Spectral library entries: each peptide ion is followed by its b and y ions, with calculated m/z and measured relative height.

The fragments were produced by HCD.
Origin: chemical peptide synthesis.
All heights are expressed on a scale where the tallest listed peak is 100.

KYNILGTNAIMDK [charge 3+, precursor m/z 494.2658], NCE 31
136.074 100 immonium Y
147.113 57 y1
262.140 52 y2
292.166 4 b2
345.203 4 b6 2+
393.180 50 y3
406.208 20 b3
488.267 9 b9 2+
506.264 23 y4
519.293 61 b4
577.301 29 y5
632.377 25 b5
689.398 28 b6
691.344 34 y6
790.446 5 b7
792.392 10 y7
849.413 30 y8
904.489 5 b8
962.498 1 y9
975.526 4 b9

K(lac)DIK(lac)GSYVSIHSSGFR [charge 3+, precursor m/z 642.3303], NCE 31
175.119 100 y1
316.150 68 b2
322.187 12 y2
345.670 20 y6 2+
429.234 38 b3
445.728 5 y8 2+
466.241 13 y4
495.262 4 y9 2+
553.273 35 y5
561.787 9 b9 2+
576.793 5 y10 2+
618.330 1 b10 2+
620.309 9 y11 2+
648.820 27 y12 2+
690.332 38 y6
730.375 11 b12 2+
748.878 17 y13 2+
773.404 11 b6
803.416 8 y7
805.420 21 y14 2+
862.934 7 y15 2+
890.448 28 y8
989.516 12 y9
1035.536 2 b8
1239.612 1 y11
1296.633 6 y12

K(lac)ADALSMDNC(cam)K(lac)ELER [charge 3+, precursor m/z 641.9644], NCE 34
175.119 73 y1
304.162 100 y2
387.187 16 b3
458.225 24 b4
546.288 10 y4
571.309 4 b5

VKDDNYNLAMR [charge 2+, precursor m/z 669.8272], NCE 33
175.119 15 y1
228.171 8 b2
306.159 5 y2
343.198 4 b3
377.197 9 y3
458.225 3 b4
490.281 9 y4
572.267 3 b5
604.324 15 y5
620.293 44 y10 2+
767.387 15 y6
881.430 23 y7
996.457 25 y8
1111.484 100 y9
1239.579 5 y10

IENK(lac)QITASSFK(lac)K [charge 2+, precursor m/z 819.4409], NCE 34
147.113 18 y1
243.134 39 b2
347.229 54 y2
357.177 18 b3
494.297 21 y3
557.293 25 b4
581.329 21 y4
668.361 36 y5
685.352 9 b5
739.398 36 y6
840.446 100 y7
953.530 71 y8
1081.589 53 y9
1281.705 20 y10
1291.653 9 b11
1395.748 15 y11
1524.790 4 y12

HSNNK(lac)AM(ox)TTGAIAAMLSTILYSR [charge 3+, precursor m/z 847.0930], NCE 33
175.119 100 y1
262.151 41 y2
537.238 37 b9 2+
538.298 34 y4
542.297 19 y9 2+
565.748 22 b10 2+
601.267 23 b11 2+
653.300 18 b5
657.809 29 b12 2+
693.328 54 b13 2+
728.846 21 b14 2+
752.430 28 y6
839.462 69 y7
952.546 30 y8
1083.587 23 y9
1154.624 43 y10
1201.527 23 b11
1225.661 38 y11

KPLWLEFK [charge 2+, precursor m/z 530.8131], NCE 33
147.113 25 y1
226.155 9 b2
294.181 47 y2
339.239 10 b3
423.224 13 y3
466.766 14 y7 2+
525.318 4 b4
536.308 22 y4
638.402 7 b5
722.387 37 y5
767.445 19 b6
835.471 28 y6
914.513 10 b7
932.524 100 y7

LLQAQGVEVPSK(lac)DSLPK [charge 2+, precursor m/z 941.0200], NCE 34
147.113 7 y1
227.175 18 b2
244.166 29 y2
355.234 27 b3
357.250 4 y3
426.271 11 b4
444.282 13 y4
554.330 3 b5
559.309 8 y5
611.351 2 b6
710.420 2 b7
759.425 6 y6
819.441 2 b15 2+
839.462 4 b8
846.457 4 y7
943.509 100 y8
1042.578 19 y9
1171.620 26 y10
1270.689 9 y11
1327.710 36 y12
1455.769 6 y13
1526.806 11 y14

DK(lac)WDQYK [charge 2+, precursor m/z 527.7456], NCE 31
147.113 26 y1
310.176 26 y2
316.150 46 b2
438.235 16 y3
470.232 12 y6 2+
502.230 4 b3
553.262 37 y4
617.257 2 b4
739.341 100 y5
745.315 2 b5
908.378 1 b6
939.457 4 y6